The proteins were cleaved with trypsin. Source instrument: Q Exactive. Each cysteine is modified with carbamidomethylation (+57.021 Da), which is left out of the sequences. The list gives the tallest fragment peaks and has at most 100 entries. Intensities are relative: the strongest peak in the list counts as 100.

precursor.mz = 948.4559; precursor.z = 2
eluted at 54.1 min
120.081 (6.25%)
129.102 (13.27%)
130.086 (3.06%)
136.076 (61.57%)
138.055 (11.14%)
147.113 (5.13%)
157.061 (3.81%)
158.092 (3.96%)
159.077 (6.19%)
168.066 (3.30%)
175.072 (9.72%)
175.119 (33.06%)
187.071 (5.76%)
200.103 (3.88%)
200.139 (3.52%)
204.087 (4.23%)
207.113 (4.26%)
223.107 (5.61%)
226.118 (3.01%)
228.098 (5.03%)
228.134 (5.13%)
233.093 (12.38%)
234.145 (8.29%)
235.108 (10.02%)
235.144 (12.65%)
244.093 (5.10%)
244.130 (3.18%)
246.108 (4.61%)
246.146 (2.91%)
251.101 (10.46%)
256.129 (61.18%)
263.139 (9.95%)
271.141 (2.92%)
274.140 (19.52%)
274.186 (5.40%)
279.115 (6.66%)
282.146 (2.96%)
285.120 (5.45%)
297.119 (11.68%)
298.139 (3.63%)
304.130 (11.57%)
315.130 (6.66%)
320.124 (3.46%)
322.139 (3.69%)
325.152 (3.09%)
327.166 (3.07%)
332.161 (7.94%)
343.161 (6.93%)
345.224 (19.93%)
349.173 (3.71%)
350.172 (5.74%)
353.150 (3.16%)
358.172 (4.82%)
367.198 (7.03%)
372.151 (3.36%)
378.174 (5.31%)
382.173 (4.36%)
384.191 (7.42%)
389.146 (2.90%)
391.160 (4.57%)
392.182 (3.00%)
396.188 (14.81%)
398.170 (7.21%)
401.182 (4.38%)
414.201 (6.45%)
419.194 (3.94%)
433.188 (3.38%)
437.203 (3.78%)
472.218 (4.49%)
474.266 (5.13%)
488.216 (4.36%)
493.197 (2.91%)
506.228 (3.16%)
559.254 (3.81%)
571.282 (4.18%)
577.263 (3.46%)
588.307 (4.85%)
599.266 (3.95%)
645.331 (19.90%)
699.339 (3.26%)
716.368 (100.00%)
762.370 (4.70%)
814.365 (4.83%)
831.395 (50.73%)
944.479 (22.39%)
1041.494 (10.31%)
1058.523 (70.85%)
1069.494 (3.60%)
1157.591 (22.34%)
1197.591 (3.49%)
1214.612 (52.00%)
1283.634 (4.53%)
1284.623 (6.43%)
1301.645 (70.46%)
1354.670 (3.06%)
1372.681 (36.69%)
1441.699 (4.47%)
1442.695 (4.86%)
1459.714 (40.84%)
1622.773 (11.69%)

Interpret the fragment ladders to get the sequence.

The precursor's neutral mass is 1894.897 Da, given m/z 948.4559 and charge 2+.

From a start of water plus a proton (19.018), the y ions read from the C-terminal end:
y1 175.119: +156.101 = R
y2 274.186: +99.067 = V
y3 345.224: +71.038 = A
y4 474.266: +129.042 = E
y5 588.307: +114.041 = N
y6 645.331: +57.024 = G
y7 716.368: +71.037 = A
y8 831.395: +115.027 = D
y9 944.479: +113.084 = L/I
y10 1058.523: +114.044 = N
y11 1157.591: +99.068 = V
y12 1214.612: +57.021 = G
y13 1301.645: +87.033 = S
y14 1372.681: +71.036 = A
y15 1459.714: +87.033 = S
y16 1622.773: +163.059 = Y
Whole peptide (MH+) minus the last y ion: 273.13 = a gap consistent with C(+57.02) + L/I

Reading the b ions from the N-terminus, with a proton (1.007) as the start:
b2 175.072: +174.065 = a gap consistent with S + S
b3 274.140: +99.068 = V
b4 437.203: +163.063 = Y

What the steps support is {174.065}VYSASGVNLDAGNEAVR; they leave the rest open. Mass does not tell L from I, so L stands for either.

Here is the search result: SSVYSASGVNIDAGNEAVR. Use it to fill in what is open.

SS accounts for the 174.065 gap (calc. 174.064).
Peptide mass: 1894.902 Da (calculated).

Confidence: confident, 99%
What each peak is:
716.368	y7
1058.523	y10
1301.645	y13
136.076	imm(Y)
256.129	b3-18
1214.612	y12
831.395	y8
1459.714	y15
1372.681	y14
175.119	y1
944.479	y9
1157.591	y11
345.224	y3
645.331	y6
274.140	b3
235.144	internal-VY-28
233.093	internal-YS-18
1622.773	y16
297.119	internal-NEA-18
304.130	internal-YSA-18
251.101	internal-YS
1041.494	y10-17
263.139	internal-VY
175.072	b2
332.161	internal-SVY-18
343.161	internal-NID
315.130	internal-NEA
414.201	internal-NIDA
1284.623	y13-17
159.077	internal-SA
187.071	internal-DA
350.172	internal-SVY
223.107	internal-YS-28
274.186	y2
474.266	y4
228.134	internal-NI
244.093	internal-NE
228.098	internal-SAS-18
1442.695	y15-17
588.307	y5
814.365	y8-17
358.172	internal-SGVN
246.108	internal-SAS
1283.634	y13-18
1441.699	y15-18
571.282	y5-17
158.092	y1-17
419.194	b4-18
157.061	b2-18
437.203	b4
322.139	internal-YSA
200.139	internal-NI-28
1197.591	y12-17
577.263	b6-18
372.151	internal-AGNE
699.339	y7-17
244.130	internal-SGV
506.228	b5-18
1354.670	y14-18
226.118	internal-SGV-18
271.141	internal-GVN
246.146	a3